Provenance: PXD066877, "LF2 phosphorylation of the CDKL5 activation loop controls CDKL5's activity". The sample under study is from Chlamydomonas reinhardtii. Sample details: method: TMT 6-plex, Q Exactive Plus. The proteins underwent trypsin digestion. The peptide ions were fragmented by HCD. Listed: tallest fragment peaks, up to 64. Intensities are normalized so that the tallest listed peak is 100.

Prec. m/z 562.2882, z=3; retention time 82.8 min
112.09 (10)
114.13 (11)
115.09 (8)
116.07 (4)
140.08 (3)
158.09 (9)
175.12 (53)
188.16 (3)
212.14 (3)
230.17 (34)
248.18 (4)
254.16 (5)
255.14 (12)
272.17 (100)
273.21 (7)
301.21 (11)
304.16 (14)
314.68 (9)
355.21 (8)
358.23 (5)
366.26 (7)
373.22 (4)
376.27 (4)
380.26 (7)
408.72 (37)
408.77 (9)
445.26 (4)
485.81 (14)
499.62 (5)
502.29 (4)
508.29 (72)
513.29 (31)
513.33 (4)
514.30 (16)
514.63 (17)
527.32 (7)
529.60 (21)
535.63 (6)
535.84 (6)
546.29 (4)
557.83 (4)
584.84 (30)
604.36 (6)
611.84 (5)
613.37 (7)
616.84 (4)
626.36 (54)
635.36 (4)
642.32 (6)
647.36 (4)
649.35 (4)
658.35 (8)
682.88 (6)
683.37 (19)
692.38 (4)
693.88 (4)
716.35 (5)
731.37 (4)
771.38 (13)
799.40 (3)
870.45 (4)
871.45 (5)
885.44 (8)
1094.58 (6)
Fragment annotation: R-NH3 immonium = 112.09; y1-NH3 = 158.09; y1 = 175.12; tag ion = 230.17; y2-H2O = 254.16; y2-NH3 = 255.14; y2 = 272.17; a1 = 273.21; b1 = 301.21; y3-H3PO4 = 355.21; b3++ = 380.26; b4++ = 408.77; b6++ = 485.81; b8++ = 616.84; b9-H3PO4++ = 658.35
Rank 1: (+229.16)-ATK(+229.16)GPGM(+15.99)DT(+79.97)PR (0.99)
Elemental formula: C62[13C]8H120N17[15N]2O24PS; Theoretical neutral mass: 1683.8421 Da; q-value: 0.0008; Order not shown by the fragments: T2-K3, P5-G6, M7-D8